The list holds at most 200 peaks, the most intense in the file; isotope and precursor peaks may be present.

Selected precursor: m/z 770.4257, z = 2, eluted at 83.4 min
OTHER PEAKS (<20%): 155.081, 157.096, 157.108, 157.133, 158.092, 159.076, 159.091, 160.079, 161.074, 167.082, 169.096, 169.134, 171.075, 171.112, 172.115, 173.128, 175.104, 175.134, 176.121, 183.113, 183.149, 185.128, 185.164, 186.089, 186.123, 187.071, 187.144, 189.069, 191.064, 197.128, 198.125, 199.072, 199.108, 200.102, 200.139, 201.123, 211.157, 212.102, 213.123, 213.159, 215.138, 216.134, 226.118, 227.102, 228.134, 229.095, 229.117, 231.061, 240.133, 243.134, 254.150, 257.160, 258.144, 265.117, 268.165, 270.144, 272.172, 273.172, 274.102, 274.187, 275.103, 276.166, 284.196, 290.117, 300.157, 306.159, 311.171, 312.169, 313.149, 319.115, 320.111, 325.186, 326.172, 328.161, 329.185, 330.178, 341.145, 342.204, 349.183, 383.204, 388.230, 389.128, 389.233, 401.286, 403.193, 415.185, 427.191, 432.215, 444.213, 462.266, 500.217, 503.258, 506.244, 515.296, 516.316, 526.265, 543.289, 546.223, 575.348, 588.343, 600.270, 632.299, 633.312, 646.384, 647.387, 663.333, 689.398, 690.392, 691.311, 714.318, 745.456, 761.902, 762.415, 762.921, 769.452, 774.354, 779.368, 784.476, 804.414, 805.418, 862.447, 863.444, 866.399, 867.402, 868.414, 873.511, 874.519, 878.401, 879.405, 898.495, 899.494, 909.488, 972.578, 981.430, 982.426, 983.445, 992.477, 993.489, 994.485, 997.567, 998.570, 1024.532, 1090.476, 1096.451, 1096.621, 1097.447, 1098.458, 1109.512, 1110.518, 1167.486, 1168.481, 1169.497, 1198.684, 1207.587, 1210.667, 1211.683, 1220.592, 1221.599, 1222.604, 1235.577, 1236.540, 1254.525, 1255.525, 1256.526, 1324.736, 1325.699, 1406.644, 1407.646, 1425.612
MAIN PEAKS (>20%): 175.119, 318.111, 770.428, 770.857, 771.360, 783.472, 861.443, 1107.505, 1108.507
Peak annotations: 157.108 = y(1)-H2O | 158.092 = y(1)-NH3 | 175.119 = y(1) | 176.121 = y(1) iso1 | 198.125 = b(2)-H2O | 199.108 = b(2)-NH3 | 216.134 = b(2) | 268.165 = internal PVA | 284.196 = internal VAI | 312.169 = b(3)-H2O | 313.149 = b(3)-NH3 | 328.161 = internal NNV | 330.178 = b(3) | 342.204 = internal IID | 427.191 = b(4)-NH3 | 444.213 = b(4) | 515.296 = a(5) | 516.316 = y(4) | 526.265 = b(5)-NH3 | 543.289 = b(5) | 761.902 = prec-NH3++ | 770.428 = prec++ | 783.472 = y(7) | 784.476 = y(7) iso1 | 898.495 = y(8) | 899.494 = y(8) iso1 | 997.567 = y(9) | 998.570 = y(9) iso1 | 1024.532 = b(10) | 1096.621 = y(10) | 1210.667 = y(11) | 1324.736 = y(12)
ID: SKNNVVDPVAIIDR
Estimated confidence: 0.99
Chemical formula: C66H114N20O22; Explained intensity: 22%; Bond coverage: 8 of 13; Measured neutral mass: 1538.837 Da
Apparently also in the isolation window: MGEIDMGDTNSIVR, 2+, precursor 769.35. Ions: 189.069 = b(2) | 274.187 = y(2) | 318.111 = b(3) | 546.223 = b(5) | 588.343 = y(5) | 689.398 = y(6) | 861.443 = y(8) | 992.477 = y(9) | 1107.505 = y(10) | 1220.592 = y(11)

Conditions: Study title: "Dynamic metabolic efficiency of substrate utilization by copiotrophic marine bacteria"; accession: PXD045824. Species listed for the study: Alteromonas macleodii and Ruegeria pomeroyi DSS-3. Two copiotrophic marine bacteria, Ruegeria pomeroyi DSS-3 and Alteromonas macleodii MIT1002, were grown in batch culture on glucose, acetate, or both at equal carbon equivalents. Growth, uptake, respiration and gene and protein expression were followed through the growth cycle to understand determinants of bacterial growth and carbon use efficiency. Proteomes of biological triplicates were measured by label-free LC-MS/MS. The sample: strain: DSS-3; material: cells; medium: acetate. The enzyme used for digestion was trypsin. Source instrument: Orbitrap Fusion.